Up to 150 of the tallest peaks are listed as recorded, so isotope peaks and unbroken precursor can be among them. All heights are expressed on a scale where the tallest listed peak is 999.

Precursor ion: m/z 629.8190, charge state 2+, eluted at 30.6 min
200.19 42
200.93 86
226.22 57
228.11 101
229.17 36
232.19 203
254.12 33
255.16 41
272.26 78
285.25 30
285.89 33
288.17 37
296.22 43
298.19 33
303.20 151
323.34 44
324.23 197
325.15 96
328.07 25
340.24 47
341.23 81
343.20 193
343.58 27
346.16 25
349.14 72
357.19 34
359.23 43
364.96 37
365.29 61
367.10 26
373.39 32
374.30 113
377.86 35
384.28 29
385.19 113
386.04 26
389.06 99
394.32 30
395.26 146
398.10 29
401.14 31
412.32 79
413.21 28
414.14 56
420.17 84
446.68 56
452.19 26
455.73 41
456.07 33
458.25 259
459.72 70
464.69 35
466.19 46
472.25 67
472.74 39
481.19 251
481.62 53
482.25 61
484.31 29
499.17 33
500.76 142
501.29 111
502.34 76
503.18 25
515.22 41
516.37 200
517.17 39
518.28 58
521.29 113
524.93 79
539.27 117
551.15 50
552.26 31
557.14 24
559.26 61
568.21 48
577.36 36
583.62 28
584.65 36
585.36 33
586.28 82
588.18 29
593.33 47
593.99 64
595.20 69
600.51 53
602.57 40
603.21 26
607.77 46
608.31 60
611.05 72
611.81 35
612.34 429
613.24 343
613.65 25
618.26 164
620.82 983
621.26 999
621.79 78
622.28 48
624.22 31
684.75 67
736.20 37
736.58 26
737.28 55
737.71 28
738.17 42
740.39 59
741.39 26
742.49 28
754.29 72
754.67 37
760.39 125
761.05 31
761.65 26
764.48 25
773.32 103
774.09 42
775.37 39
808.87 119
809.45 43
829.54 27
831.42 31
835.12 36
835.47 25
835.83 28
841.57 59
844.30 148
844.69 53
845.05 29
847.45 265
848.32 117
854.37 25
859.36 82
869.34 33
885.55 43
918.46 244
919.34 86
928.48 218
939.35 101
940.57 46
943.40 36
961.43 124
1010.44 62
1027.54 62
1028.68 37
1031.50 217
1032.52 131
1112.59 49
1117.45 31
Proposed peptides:
1) QVIASEEQAAGR, probability 99%
Elemental formula: C51H87N17O20 | Share of listed intensity explained: 34% | Backbone bonds with an ion: 8 of 11 | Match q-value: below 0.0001
Assignments: a2 200.19; b2 228.11; y2 232.19; y3 303.20; b3-18 323.34; b3-17 324.23; b3 341.23; y4-17 357.19; y4 374.30; a4 384.28; b4-18 394.32; b4-17 395.26; b4 412.32; b4 isotope 413.21; y5-18 484.31; y5 502.34; y5 isotope 503.18; y10^2+ 516.37; parent-18^2+ 621.26; b7-17 740.39; b7-17 isotope 741.39; y7 760.39; y8 847.45; y8 isotope 848.32; b8 885.55; y9 918.46; y9 isotope 919.34; a9 928.48; b10 1027.54; b10 isotope 1028.68; y10 1031.50; y10 isotope 1032.52; y11-18 1112.59

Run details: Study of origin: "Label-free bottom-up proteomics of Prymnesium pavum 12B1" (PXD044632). The sample is from Prymnesium parvum. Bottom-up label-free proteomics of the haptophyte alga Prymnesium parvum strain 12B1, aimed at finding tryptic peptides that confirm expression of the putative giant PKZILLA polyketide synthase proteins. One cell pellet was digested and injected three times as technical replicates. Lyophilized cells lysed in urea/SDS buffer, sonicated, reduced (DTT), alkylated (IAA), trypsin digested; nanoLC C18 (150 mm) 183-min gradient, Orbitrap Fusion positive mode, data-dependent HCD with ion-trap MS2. Recorded for this sample: strain: 12B1; material: lyophilized cell pellet; extract: tryptic peptides (urea/SDS lysate). Enzyme: trypsin. Instrument and fragmentation method: Orbitrap Fusion, CID. Low-resolution MS/MS; allow 0.5 m/z on fragment masses.